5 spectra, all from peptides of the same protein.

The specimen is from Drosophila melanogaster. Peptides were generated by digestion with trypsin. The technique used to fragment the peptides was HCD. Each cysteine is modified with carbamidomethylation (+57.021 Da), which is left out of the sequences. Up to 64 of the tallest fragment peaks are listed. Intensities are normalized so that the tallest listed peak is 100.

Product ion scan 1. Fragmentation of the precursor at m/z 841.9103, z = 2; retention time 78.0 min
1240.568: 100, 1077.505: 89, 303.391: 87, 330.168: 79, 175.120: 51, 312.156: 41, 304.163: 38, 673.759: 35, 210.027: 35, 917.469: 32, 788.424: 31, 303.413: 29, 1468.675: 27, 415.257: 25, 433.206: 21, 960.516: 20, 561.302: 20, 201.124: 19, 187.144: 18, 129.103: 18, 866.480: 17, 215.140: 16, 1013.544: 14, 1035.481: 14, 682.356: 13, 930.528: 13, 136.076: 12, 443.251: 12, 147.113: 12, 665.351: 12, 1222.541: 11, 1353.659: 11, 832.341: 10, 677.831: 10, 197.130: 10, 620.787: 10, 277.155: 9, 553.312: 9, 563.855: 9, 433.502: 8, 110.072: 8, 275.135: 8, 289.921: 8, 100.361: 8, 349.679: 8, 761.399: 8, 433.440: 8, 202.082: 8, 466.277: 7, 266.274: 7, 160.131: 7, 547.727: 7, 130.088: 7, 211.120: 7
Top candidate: LTDIYCENLKEER
Confidence: confident, 99%
Also possible: none close
Fragment ions:
1240.568: 100 (y9), 1077.505: 89 (y8), 303.391: 87 (unassigned), 330.168: 79 (b3), 175.120: 51 (y1), 312.156: 41 (b3-H2O), 304.163: 38 (y2), 673.759: 35 (unassigned), 210.027: 35 (unassigned), 917.469: 32 (y7), 788.424: 31 (y6), 303.413: 29 (unassigned), 1468.675: 27 (y11), 415.257: 25 (a4), 433.206: 21 (y3), 960.516: 20 (unassigned), 561.302: 20 (y4), 201.124: 19 (unassigned), 187.144: 18 (a2), 129.103: 18 (unassigned), 866.480: 17 (unassigned), 215.140: 16 (b2), 1013.544: 14 (unassigned), 1035.481: 14 (unassigned), 682.356: 13 (unassigned), 930.528: 13 (unassigned), 136.076: 12 (imm Y), 443.251: 12 (b4), 147.113: 12 (unassigned), 665.351: 12 (unassigned), 1222.541: 11 (unassigned), 1353.659: 11 (y10), 832.341: 10 (unassigned), 677.831: 10 (unassigned), 197.130: 10 (b2-H2O), 620.787: 10 (y9^2), 277.155: 9 (internal-IY), 553.312: 9 (unassigned), 563.855: 9 (unassigned), 433.502: 8 (unassigned), 110.072: 8 (unassigned), 275.135: 8 (unassigned), 289.921: 8 (unassigned), 100.361: 8 (unassigned), 349.679: 8 (unassigned), 761.399: 8 (unassigned), 433.440: 8 (unassigned), 202.082: 8 (unassigned), 466.277: 7 (unassigned), 266.274: 7 (unassigned), 160.131: 7 (unassigned), 547.727: 7 (unassigned), 130.088: 7 (unassigned), 211.120: 7 (unassigned)

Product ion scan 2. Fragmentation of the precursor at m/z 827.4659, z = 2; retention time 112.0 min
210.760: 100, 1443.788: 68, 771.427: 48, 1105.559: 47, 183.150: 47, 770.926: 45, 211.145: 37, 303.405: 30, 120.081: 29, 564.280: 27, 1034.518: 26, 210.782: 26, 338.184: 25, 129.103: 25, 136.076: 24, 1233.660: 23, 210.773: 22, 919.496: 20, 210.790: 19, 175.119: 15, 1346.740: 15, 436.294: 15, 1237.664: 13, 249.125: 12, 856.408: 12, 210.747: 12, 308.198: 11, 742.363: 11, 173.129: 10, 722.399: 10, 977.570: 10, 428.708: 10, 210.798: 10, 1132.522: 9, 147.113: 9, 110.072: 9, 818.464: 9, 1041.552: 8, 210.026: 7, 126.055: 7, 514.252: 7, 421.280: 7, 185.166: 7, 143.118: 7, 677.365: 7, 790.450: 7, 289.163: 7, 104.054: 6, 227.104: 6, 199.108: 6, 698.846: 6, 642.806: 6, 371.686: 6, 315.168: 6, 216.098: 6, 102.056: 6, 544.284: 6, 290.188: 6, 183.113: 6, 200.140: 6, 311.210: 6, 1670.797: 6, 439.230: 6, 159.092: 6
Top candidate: LPPLKADELLPEYR
Confidence: confident, 99%
Also possible: none close
Fragment ions:
210.760: 100 (unassigned), 1443.788: 68 (y12), 771.427: 48 (y13^2 iso1), 1105.559: 47 (y9), 183.150: 47 (a2), 770.926: 45 (y13^2), 211.145: 37 (b2), 303.405: 30 (unassigned), 120.081: 29 (unassigned), 564.280: 27 (y4), 1034.518: 26 (y8), 210.782: 26 (unassigned), 338.184: 25 (y2), 129.103: 25 (unassigned), 136.076: 24 (imm Y), 1233.660: 23 (y10), 210.773: 22 (unassigned), 919.496: 20 (y7), 210.790: 19 (unassigned), 175.119: 15 (y1), 1346.740: 15 (y11), 436.294: 15 (internal-PPLK), 1237.664: 13 (unassigned), 249.125: 12 (unassigned), 856.408: 12 (unassigned), 210.747: 12 (unassigned), 308.198: 11 (b3), 742.363: 11 (unassigned), 173.129: 10 (unassigned), 722.399: 10 (y12^2), 977.570: 10 (b9), 428.708: 10 (unassigned), 210.798: 10 (unassigned), 1132.522: 9 (unassigned), 147.113: 9 (unassigned), 110.072: 9 (unassigned), 818.464: 9 (precursor-H2O^2), 1041.552: 8 (unassigned), 210.026: 7 (unassigned), 126.055: 7 (unassigned), 514.252: 7 (unassigned), 421.280: 7 (b4), 185.166: 7 (unassigned), 143.118: 7 (unassigned), 677.365: 7 (y5), 790.450: 7 (y6), 289.163: 7 (unassigned), 104.054: 6 (unassigned), 227.104: 6 (internal-PE), 199.108: 6 (internal-PE-CO), 698.846: 6 (unassigned), 642.806: 6 (unassigned), 371.686: 6 (unassigned), 315.168: 6 (internal-KAD), 216.098: 6 (unassigned), 102.056: 6 (imm E), 544.284: 6 (unassigned), 290.188: 6 (b3-H2O), 183.113: 6 (unassigned), 200.140: 6 (internal-KA), 311.210: 6 (unassigned), 1670.797: 6 (unassigned), 439.230: 6 (unassigned), 159.092: 6 (unassigned)

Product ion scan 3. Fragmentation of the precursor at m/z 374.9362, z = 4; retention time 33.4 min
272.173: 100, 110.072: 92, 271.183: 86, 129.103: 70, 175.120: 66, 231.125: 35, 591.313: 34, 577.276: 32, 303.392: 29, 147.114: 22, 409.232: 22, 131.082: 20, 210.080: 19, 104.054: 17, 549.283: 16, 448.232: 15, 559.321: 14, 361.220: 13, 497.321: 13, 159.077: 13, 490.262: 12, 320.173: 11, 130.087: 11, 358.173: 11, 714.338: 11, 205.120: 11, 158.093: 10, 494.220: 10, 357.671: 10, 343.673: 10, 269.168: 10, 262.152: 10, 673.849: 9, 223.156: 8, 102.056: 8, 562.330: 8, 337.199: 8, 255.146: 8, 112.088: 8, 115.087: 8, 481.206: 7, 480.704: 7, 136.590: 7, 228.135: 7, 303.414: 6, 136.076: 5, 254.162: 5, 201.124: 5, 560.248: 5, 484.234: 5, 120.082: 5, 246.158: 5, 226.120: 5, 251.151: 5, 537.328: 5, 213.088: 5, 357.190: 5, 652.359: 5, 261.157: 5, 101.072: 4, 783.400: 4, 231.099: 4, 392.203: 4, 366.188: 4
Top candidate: RYQEHMDKHPR
Confidence: confident, 99%
Also possible: none close
Fragment ions:
272.173: 100 (y2), 110.072: 92 (imm H), 271.183: 86 (unassigned), 129.103: 70 (unassigned), 175.120: 66 (y1), 231.125: 35 (unassigned), 591.313: 34 (unassigned), 577.276: 32 (b4), 303.392: 29 (unassigned), 147.114: 22 (unassigned), 409.232: 22 (y3), 131.082: 20 (unassigned), 210.080: 19 (unassigned), 104.054: 17 (imm M), 549.283: 16 (a4), 448.232: 15 (b3), 559.321: 14 (unassigned), 361.220: 13 (unassigned), 497.321: 13 (unassigned), 159.077: 13 (unassigned), 490.262: 12 (unassigned), 320.173: 11 (b2), 130.087: 11 (unassigned), 358.173: 11 (unassigned), 714.338: 11 (b5), 205.120: 11 (y3^2), 158.093: 10 (y1-NH3), 494.220: 10 (unassigned), 357.671: 10 (b5^2), 343.673: 10 (unassigned), 269.168: 10 (y4^2), 262.152: 10 (unassigned), 673.849: 9 (unassigned), 223.156: 8 (unassigned), 102.056: 8 (imm E), 562.330: 8 (unassigned), 337.199: 8 (unassigned), 255.146: 8 (y2-NH3), 112.088: 8 (imm R-NH3), 115.087: 8 (unassigned), 481.206: 7 (b7^2 iso1), 480.704: 7 (b7^2), 136.590: 7 (y2^2), 228.135: 7 (unassigned), 303.414: 6 (unassigned), 136.076: 5 (imm Y), 254.162: 5 (y2-H2O), 201.124: 5 (unassigned), 560.248: 5 (b4-NH3), 484.234: 5 (unassigned), 120.082: 5 (unassigned), 246.158: 5 (unassigned), 226.120: 5 (unassigned), 251.151: 5 (unassigned), 537.328: 5 (y4), 213.088: 5 (unassigned), 357.190: 5 (unassigned), 652.359: 5 (y5), 261.157: 5 (unassigned), 101.072: 4 (imm Q), 783.400: 4 (y6), 231.099: 4 (unassigned), 392.203: 4 (y6^2), 366.188: 4 (unassigned)

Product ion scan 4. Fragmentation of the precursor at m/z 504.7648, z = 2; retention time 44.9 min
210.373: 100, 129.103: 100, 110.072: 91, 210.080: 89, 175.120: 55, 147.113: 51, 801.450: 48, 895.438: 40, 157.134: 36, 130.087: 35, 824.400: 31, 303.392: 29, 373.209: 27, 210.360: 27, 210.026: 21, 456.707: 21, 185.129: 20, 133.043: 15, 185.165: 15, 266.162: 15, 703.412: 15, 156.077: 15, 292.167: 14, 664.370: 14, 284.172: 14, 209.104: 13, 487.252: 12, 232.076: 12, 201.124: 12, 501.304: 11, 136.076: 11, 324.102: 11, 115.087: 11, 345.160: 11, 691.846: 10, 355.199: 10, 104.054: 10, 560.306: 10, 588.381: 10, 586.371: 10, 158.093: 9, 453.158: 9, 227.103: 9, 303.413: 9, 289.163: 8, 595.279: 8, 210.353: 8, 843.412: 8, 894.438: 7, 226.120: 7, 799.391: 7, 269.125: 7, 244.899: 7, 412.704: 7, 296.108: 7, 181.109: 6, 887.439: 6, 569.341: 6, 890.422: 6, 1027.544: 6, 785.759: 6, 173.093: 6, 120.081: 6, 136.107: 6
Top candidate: IACYKPEK
Confidence: confident, 99%
Also possible: none close
Fragment ions:
210.373: 100 (unassigned), 129.103: 100 (y1-H2O), 110.072: 91 (unassigned), 210.080: 89 (unassigned), 175.120: 55 (unassigned), 147.113: 51 (y1), 801.450: 48 (unassigned), 895.438: 40 (y7), 157.134: 36 (a2), 130.087: 35 (y1-NH3), 824.400: 31 (y6), 303.392: 29 (unassigned), 373.209: 27 (y3), 210.360: 27 (unassigned), 210.026: 21 (unassigned), 456.707: 21 (unassigned), 185.129: 20 (b2), 133.043: 15 (imm C(cam)), 185.165: 15 (unassigned), 266.162: 15 (unassigned), 703.412: 15 (unassigned), 156.077: 15 (unassigned), 292.167: 14 (unassigned), 664.370: 14 (y5), 284.172: 14 (unassigned), 209.104: 13 (unassigned), 487.252: 12 (unassigned), 232.076: 12 (unassigned), 201.124: 12 (unassigned), 501.304: 11 (y4), 136.076: 11 (imm Y), 324.102: 11 (unassigned), 115.087: 11 (unassigned), 345.160: 11 (b3), 691.846: 10 (unassigned), 355.199: 10 (y3-H2O), 104.054: 10 (unassigned), 560.306: 10 (unassigned), 588.381: 10 (unassigned), 586.371: 10 (unassigned), 158.093: 9 (unassigned), 453.158: 9 (unassigned), 227.103: 9 (unassigned), 303.413: 9 (unassigned), 289.163: 8 (unassigned), 595.279: 8 (unassigned), 210.353: 8 (unassigned), 843.412: 8 (unassigned), 894.438: 7 (unassigned), 226.120: 7 (unassigned), 799.391: 7 (unassigned), 269.125: 7 (unassigned), 244.899: 7 (unassigned), 412.704: 7 (y6^2), 296.108: 7 (unassigned), 181.109: 6 (unassigned), 887.439: 6 (unassigned), 569.341: 6 (unassigned), 890.422: 6 (unassigned), 1027.544: 6 (unassigned), 785.759: 6 (unassigned), 173.093: 6 (unassigned), 120.081: 6 (unassigned), 136.107: 6 (unassigned)

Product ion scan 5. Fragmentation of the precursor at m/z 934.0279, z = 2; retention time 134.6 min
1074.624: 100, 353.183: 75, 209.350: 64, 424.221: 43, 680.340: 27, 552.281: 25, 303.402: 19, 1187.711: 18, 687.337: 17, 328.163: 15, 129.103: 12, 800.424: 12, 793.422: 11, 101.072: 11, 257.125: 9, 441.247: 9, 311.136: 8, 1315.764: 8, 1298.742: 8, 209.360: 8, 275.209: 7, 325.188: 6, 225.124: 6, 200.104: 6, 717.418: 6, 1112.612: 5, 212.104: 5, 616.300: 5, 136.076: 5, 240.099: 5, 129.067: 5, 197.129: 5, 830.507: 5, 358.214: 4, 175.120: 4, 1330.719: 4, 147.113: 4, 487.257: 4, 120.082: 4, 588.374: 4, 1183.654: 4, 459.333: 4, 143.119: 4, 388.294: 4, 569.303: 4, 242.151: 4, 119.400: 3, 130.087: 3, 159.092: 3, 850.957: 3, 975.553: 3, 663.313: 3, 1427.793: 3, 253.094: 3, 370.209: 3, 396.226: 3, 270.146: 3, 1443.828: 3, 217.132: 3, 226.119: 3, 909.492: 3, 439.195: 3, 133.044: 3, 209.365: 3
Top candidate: [Gln->pyro-Glu]-QLQAQQIPFLEEAIKK
Confidence: confident, 99%
Also possible: none close
Fragment ions:
1074.624: 100 (y9), 353.183: 75 (b3), 209.350: 64 (unassigned), 424.221: 43 (b4), 680.340: 27 (b6), 552.281: 25 (b5), 303.402: 19 (unassigned), 1187.711: 18 (y10), 687.337: 17 (internal-PFLEEA), 328.163: 15 (internal-QAQ), 129.103: 12 (y1-H2O), 800.424: 12 (unassigned), 793.422: 11 (b7), 101.072: 11 (imm Q), 257.125: 9 (internal-QQ), 441.247: 9 (internal-LQAQ), 311.136: 8 (unassigned), 1315.764: 8 (y11), 1298.742: 8 (y11-NH3), 209.360: 8 (unassigned), 275.209: 7 (y2), 325.188: 6 (a3), 225.124: 6 (b2), 200.104: 6 (internal-QA), 717.418: 6 (y6), 1112.612: 5 (unassigned), 212.104: 5 (unassigned), 616.300: 5 (internal-PFLEE), 136.076: 5 (unassigned), 240.099: 5 (unassigned), 129.067: 5 (unassigned), 197.129: 5 (a2), 830.507: 5 (y7), 358.214: 4 (internal-IPF), 175.120: 4 (unassigned), 1330.719: 4 (unassigned), 147.113: 4 (y1), 487.257: 4 (internal-PFLE), 120.082: 4 (imm F), 588.374: 4 (y5), 1183.654: 4 (unassigned), 459.333: 4 (y4), 143.119: 4 (unassigned), 388.294: 4 (y3), 569.303: 4 (unassigned), 242.151: 4 (internal-LQ), 119.400: 3 (unassigned), 130.087: 3 (y1-NH3), 159.092: 3 (unassigned), 850.957: 3 (unassigned), 975.553: 3 (unassigned), 663.313: 3 (b6-NH3), 1427.793: 3 (unassigned), 253.094: 3 (unassigned), 370.209: 3 (internal-QQI), 396.226: 3 (a4), 270.146: 3 (unassigned), 1443.828: 3 (y12), 217.132: 3 (unassigned), 226.119: 3 (unassigned), 909.492: 3 (unassigned), 439.195: 3 (unassigned), 133.044: 3 (unassigned), 209.365: 3 (unassigned)

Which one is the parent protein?
Small ribosomal subunit protein uS15m (bonsai, Q8WTC1).

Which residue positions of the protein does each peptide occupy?
IACYKPEK (35-42), LPPLKADELLPEYR (49-62), RYQEHMDKHPR (123-133), LTDIYCENLKEER (193-205), QLQAQQIPFLEEAIKK (212-227).

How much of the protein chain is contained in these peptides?
The peptides cover 62 of the 280 residues, i.e. 22%.